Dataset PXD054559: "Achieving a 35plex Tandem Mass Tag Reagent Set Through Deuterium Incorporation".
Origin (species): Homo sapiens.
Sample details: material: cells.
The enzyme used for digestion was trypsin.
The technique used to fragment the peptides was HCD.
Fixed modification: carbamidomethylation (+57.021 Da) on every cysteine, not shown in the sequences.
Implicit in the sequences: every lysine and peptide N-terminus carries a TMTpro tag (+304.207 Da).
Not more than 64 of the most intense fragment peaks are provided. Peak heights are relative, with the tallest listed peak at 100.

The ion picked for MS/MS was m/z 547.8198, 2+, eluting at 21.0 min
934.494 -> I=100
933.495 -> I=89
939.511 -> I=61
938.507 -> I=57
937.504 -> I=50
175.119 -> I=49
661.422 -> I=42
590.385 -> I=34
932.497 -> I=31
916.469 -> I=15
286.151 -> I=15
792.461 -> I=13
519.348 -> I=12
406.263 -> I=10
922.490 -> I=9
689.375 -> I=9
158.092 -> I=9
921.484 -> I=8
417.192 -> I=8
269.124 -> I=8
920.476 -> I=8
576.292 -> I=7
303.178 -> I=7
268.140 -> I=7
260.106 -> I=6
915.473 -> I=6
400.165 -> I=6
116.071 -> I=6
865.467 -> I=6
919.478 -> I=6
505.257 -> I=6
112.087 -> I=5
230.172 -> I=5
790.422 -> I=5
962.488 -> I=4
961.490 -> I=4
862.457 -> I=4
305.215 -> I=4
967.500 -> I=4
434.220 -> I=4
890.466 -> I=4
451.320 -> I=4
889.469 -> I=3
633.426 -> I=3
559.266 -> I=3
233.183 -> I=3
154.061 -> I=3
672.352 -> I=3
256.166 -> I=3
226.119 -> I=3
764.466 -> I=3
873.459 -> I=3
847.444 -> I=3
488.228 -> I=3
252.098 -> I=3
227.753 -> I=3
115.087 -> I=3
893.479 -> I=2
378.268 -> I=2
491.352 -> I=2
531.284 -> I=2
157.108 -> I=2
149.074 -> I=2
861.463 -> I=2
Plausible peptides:
* TLAAMQR	almost certain
Mods: only the fixed ones
Error: +1.1 ppm
Intensity explained: 32%
Identified fragments: [(112.09, "R-NH3 immonium"), (157.11, "y1-H2O"), (158.09, "y1-NH3"), (175.12, "y1"), (256.17, "internal-LAA"), (286.15, "y2-NH3"), (303.18, "y2"), (305.22, "tag ion"), (378.27, "a1"), (406.26, "b1"), (417.19, "y3-NH3"), (434.22, "y3"), (488.23, "y4-NH3"), (491.35, "a2"), (505.26, "y4"), (519.35, "b2"), (559.27, "y5-NH3"), (576.29, "y5"), (590.39, "b3"), (633.43, "a4"), (661.42, "b4"), (672.35, "y6-NH3"), (689.38, "y6"), (764.47, "a5"), (792.46, "b5")]